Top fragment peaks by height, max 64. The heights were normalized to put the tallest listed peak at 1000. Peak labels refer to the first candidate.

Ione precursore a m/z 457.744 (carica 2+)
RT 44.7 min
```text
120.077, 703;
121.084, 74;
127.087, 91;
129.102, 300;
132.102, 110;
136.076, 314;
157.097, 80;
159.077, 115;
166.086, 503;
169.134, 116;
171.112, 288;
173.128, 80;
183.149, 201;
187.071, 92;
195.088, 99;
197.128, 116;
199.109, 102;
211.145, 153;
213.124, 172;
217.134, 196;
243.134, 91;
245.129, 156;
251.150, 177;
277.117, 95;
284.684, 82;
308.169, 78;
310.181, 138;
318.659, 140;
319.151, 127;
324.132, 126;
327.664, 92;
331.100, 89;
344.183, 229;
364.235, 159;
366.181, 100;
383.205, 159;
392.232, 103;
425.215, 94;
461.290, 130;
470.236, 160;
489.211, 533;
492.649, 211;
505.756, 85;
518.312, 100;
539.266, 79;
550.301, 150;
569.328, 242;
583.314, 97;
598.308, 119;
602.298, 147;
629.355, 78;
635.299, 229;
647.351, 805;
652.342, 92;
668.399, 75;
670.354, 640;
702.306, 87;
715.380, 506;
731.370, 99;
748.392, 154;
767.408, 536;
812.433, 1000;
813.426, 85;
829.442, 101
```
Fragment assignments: 132.102 y1 +L | 383.205 y3 +HN | 470.236 y4 +S | 670.354 y6 +SL | 767.408 y7 +P | 245.129 b2 +FP | 366.181 y3-NH3 | 652.342 y6-H2O | 217.134 a2
Proposed sequence: FPSLSHNL - 0.99
Mods: none; Calculated mass: 913.4658 Da; Cleavages seen: 5 of 7; Source protein: Aspartyl aminopeptidase (DNPEP, Q9ULA0); Protein positions: 475-482; Observed mass: 913.473 Da; Order taken from the database: S3-L4, H6-N7

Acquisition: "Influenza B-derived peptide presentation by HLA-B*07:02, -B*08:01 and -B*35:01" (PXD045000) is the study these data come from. In terms of species, the sample is from Homo sapiens. The sample: strain: C1R.B*35:01; material: B-lymphoblastoid cells; genotype: transfected with HLA-B*35:01; treatment: uninfected; extract: HLA class I peptides immunopurified with W6/32 antibody; fraction: pool 1. No protease step here; the peptides were measured undigested. Measured on Q Exactive.